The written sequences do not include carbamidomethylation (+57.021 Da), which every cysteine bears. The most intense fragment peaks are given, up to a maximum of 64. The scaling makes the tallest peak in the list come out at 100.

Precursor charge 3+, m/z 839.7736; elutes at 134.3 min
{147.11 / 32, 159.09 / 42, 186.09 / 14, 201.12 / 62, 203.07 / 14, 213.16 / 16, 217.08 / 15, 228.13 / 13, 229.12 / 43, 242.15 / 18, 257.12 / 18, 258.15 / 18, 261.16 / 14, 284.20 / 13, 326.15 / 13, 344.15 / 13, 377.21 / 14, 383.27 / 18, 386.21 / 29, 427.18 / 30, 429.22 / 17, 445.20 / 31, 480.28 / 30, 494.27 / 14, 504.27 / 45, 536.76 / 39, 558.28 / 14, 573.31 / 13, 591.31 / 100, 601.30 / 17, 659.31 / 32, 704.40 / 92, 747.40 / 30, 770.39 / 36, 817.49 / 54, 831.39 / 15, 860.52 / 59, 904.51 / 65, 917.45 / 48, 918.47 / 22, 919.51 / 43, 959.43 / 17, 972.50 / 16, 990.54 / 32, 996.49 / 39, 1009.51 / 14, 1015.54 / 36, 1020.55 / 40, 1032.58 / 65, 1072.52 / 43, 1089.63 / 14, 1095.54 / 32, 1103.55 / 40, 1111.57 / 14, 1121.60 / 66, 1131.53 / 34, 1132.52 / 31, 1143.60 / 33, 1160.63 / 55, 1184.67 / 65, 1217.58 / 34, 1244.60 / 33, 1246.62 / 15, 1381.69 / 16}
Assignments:
147.11  y1
159.09  imm. W
242.15  a3
258.15  y2-NH3
386.21  y3-NH3
429.22  int(PALM[Oxidation])
504.27  y4
573.31  y5-H2O
591.31  y5
601.30  b6
659.31  int(PALM[Oxidation]TE)
704.40  y6
817.49  y7
831.39  b8
904.51  y8
1015.54  y9-NH3
1032.58  y9
1131.53  b10
1143.60  y10-NH3
1160.63  y10
1244.60  b11
Best candidate: ATPALM[Oxidation]TEWNLLQQSLLSTQQK (secure)
Modified residues: oxidation on M6
Chemical formula: C110H181N29O36S
Backbone bonds with an ion: 12 of 21
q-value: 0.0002
Protein match: PilT (pilT, D3K485)
Protein positions: 39-60
Taxon: Bdellovibrio bacteriovorus
Stretches of unproven order: A1-M6, T7-E8, W9-N10, T19-Q21
Further peaks fit a co-eluting peptide: DIDTLTCPALVVFSK, charge 2, m/z 839.94; its peaks: b2 229.12, b3 344.15, b4 445.20, y4 480.28, b5 558.28, y9 1020.55, y10 1121.60

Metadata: Peptides were produced with trypsin as the protease. Fragmentation: HCD.